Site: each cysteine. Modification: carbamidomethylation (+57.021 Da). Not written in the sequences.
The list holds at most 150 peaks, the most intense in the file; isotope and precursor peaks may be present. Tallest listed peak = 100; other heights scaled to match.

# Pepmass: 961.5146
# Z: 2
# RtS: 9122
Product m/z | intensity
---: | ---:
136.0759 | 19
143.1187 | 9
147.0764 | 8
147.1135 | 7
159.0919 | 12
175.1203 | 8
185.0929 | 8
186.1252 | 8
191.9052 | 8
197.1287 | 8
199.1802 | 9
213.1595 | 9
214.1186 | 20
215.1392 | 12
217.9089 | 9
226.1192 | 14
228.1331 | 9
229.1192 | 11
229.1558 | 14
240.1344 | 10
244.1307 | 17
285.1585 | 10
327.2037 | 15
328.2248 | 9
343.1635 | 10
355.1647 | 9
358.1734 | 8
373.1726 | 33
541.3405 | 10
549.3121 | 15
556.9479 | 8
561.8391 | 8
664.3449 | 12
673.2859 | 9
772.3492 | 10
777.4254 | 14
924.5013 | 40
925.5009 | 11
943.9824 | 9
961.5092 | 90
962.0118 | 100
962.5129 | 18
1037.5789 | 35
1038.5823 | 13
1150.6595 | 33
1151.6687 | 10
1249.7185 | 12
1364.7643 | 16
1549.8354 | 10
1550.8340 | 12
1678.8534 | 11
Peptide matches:
- DKEGQDVLLFIDNIFR: near certain
Precursor error: +10.5 ppm | Matched intensity: 71% | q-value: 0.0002 | Source protein: ATP synthase subunit beta (NEMVEDRAFT_v1g230667, A7SPP0) | Residues: 183-198 | Protein's organism: Nematostella vectensis | Observed mass: 1921.015 Da | Order not shown by the fragments: D1-K2, G4-Q5, N13-F15
Ions assigned:
ion	m/z
y1	175.1203
internal VL	213.1595
b2-H2O	226.1192
internal NI	228.1331
internal ID	229.1192
b2	244.1307
internal QDV	343.1635
b3-H2O	355.1647
b3	373.1726
y4	549.3121
y5	664.3449
b6	673.2859
b7	772.3492
y6	777.4254
y7	924.5013
y7 isotope	925.5009
prec++	961.5092
prec++ isotope	962.0118
prec++ 2nd isotope	962.5129
y8	1037.5789
y8 isotope	1038.5823
y9	1150.6595
y9 isotope	1151.6687
y10	1249.7185
y11	1364.7643
y13	1549.8354
y13 isotope	1550.8340
y14	1678.8534

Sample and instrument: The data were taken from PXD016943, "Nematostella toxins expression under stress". Sample organism: Nematostella vectensis. Conditions of this sample: material: whole polyps (3 females pooled); strain: North Carolina population; treatment: control (20 °C, normal conditions). Proteins were digested with trypsin. The spectra come from Q Exactive, and fragmentation was by HCD.